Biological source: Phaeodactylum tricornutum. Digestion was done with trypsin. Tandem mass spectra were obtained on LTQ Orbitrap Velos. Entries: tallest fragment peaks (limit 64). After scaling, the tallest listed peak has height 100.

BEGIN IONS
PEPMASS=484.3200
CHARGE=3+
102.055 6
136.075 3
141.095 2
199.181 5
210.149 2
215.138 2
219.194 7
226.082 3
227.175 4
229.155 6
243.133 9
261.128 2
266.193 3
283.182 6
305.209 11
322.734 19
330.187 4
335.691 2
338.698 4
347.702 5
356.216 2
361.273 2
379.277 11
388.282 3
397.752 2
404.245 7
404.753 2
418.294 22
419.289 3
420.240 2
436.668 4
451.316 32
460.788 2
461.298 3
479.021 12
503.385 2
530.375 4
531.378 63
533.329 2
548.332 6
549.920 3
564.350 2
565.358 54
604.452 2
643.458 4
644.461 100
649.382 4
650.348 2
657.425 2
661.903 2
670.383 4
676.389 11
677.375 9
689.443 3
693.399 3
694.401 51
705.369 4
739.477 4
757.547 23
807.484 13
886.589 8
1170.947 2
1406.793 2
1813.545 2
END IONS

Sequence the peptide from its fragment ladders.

Charge 3+ and m/z 484.3200 put the neutral mass of the precursor at 1449.938 Da.

y series (read from the C-terminus; start 19.018, water plus a proton):
y1 451.316: +432.298 = K(+304.21)
y2 565.358: +114.042 = N
y3 694.401: +129.043 = E
y4 807.484: +113.083 = L/I
Gap from the last y ion to MH+: 643.46 = a gap (residues unknown)

b ladder, starting at 1.007 for a proton, read from the N-terminus:
b1 418.294: +417.287 = L/I with the terminal +304.21
b2 531.378: +113.084 = L/I
b3 644.461: +113.083 = L/I
b4 757.547: +113.086 = L/I
b5 886.589: +129.042 = E
Step from the last b ion to MH+ less water: 546.35 = perhaps K(+304.21) + N (order unknown)

matched_peptide = [iTRAQ8plex]-LILIENK[iTRAQ8plex]; calculated_mass = 1449.938 Da. Note that the steps do not separate L from I.

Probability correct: 0.99
Peak labels:
102.055,imm E
199.181,int IL-CO
215.138,int IE-CO
227.175,int IL
243.133,int IE
283.182,y2++
305.209,intact tag
338.698,y3-H2O++
347.702,y3++
356.216,int LIE
404.245,y4++
418.294,b1
451.316,y1
460.788,y5++
503.385,a2
531.378,b2
548.332,y2-NH3
565.358,y2
644.461,b3
676.389,y3-H2O
677.375,y3-NH3
694.401,y3
757.547,b4
807.484,y4
886.589,b5